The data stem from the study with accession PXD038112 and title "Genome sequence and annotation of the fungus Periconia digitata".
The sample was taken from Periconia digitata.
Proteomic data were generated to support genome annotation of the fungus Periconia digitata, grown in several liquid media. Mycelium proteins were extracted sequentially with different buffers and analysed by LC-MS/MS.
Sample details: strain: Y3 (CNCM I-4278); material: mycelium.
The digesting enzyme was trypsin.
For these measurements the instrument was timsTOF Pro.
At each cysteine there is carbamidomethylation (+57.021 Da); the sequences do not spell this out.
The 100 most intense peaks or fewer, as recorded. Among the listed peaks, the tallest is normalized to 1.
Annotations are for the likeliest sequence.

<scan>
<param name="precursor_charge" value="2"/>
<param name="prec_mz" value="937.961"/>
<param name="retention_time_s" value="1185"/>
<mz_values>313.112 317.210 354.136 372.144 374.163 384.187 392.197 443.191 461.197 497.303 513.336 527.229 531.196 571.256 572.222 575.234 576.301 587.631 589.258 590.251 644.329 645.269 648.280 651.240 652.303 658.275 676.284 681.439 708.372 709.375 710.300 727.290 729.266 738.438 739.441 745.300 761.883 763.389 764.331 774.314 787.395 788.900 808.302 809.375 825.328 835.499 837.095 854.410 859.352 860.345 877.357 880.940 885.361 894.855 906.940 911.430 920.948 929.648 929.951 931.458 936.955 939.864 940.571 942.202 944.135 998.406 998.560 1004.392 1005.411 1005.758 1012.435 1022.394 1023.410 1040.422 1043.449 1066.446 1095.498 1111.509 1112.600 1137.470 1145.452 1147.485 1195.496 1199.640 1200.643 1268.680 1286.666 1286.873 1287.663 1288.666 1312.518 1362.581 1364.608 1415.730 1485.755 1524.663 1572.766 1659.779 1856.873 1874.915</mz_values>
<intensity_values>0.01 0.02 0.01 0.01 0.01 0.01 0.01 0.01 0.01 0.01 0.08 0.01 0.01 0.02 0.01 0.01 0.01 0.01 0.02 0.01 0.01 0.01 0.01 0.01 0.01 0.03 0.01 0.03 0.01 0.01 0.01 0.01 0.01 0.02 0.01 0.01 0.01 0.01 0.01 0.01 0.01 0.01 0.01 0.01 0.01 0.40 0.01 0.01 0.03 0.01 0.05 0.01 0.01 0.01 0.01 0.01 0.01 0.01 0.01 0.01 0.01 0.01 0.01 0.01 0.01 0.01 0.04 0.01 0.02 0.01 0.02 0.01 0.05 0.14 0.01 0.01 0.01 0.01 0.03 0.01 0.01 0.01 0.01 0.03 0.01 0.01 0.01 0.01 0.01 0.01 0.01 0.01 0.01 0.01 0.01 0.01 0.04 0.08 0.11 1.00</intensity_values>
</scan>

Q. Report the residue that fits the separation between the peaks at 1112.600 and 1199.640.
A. Measured gap 87.040 versus residue mass 87.032: a match to serine (S).

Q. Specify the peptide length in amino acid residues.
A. A total of 19 residues.

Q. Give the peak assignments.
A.
- y5, 513.336
- y8 +GPA, 738.438
- y9 +P, 835.499
- y10 +Y, 998.560
- y11 +N, 1112.600
- y12 +S, 1199.640
- y13 +S, 1286.666
- y15 +AQ, 1485.755
- y18(2+) +TSS, 880.940
- b5, 461.197
- b6 +Q, 589.258
- b7 +S, 676.284
- b9 +SN, 877.357
- b10 +Y, 1040.422
- b11 +P, 1137.470
- b14 +GPA, 1362.581
- b4-H2O, 372.144
- b5-H2O, 443.191
- b6-NH3, 572.222
- b7-H2O, 658.275
- b8-H2O, 745.300
- b9-H2O, 859.352
- b9-NH3, 860.345
- b10-NH3, 1023.410
- p, 1874.915
- int SSAQ, 374.163
- y8 M+1, 739.441
- y12 M+1, 1200.643
- y13 M+1, 1287.663
- y13 M+2, 1288.666

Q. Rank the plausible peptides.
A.
1. NTSSAQSSNYPGPAPVGIK, 99%

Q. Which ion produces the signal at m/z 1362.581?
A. The annotation at m/z 1362.581 is b14, which stands for the first 14 residues (NTSSAQSSNYPGPA), charge 1+.